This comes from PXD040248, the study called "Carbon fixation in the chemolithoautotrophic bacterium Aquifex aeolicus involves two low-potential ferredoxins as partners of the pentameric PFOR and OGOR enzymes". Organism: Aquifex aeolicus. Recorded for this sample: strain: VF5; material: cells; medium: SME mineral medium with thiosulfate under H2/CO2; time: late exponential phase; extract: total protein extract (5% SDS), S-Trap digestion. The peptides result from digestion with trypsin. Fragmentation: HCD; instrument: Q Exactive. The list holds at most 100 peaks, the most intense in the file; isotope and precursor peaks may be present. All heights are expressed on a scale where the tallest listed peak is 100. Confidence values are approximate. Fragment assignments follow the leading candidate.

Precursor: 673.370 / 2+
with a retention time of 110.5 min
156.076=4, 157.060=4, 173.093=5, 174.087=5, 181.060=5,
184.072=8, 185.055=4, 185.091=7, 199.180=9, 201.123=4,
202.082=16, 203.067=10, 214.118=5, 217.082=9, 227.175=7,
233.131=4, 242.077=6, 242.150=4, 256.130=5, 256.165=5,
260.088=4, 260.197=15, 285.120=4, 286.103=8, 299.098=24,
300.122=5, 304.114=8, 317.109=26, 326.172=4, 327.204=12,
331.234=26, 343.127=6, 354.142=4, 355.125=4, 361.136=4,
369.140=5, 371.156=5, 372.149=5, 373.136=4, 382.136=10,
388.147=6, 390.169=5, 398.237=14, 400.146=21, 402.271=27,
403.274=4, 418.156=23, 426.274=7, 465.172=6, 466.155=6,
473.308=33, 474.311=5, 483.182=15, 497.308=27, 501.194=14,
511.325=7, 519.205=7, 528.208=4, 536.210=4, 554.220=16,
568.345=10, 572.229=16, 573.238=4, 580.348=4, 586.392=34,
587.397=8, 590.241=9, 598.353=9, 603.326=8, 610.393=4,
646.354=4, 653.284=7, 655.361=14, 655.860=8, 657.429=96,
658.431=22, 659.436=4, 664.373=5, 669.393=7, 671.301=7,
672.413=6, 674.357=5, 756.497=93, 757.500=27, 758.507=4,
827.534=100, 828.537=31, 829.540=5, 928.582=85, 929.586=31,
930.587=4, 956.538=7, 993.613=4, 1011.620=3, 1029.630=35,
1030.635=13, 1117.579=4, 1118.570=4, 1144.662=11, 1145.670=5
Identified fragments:
- y9, 827.53
- y7, 657.43
- y8, 756.50
- y10, 928.58
- y11, 1029.63
- y6, 586.39
- y5, 473.31
- y9+i, 828.54
- y10+i, 929.59
- y4, 402.27
- y8+i, 757.50
- y3, 331.23
- b4, 317.11
- b4-18, 299.10
- b5, 418.16
- y7+i, 658.43
- b5-18, 400.15
- b7-18, 572.23
- b3, 202.08
- y2, 260.20
- b6-18, 501.19
- y11+i, 1030.64
- ALAA internal, 327.20
- y12, 1144.66
- SD internal, 203.07
- DT internal, 217.08
- b7, 590.24
- b3-18, 184.07
- SDT internal, 304.11
- SDT-18 internal, 286.10
- y6+i, 587.40
- b8-18, 671.30
- b6, 519.21
- GSD-18 internal, 242.08
- AAA internal, 214.12
- a3, 174.09
- y12+i, 1145.67
- y5+i, 474.31
- ALA internal, 256.17
- y9+2i, 829.54
- TA internal, 173.09
- y8+2i, 758.51
- SD-18 internal, 185.06
- y10+2i, 930.59
- b7-18+i, 573.24
- GSDT internal, 361.14
- GSD internal, 260.09
- y4+i, 403.27
- y7+2i, 659.44
- AVA internal, 242.15
- y11-18, 1011.62
First choice: GGSDTTAVALAAALK (0.99)
Molecular formula: C57H100N16O21
Theoretical neutral mass: 1344.7249 Da
Matched intensity: 75%
From protein: Aspartokinase (lysC, O67221)
Order not shown by the fragments: G1-S3, L14-K15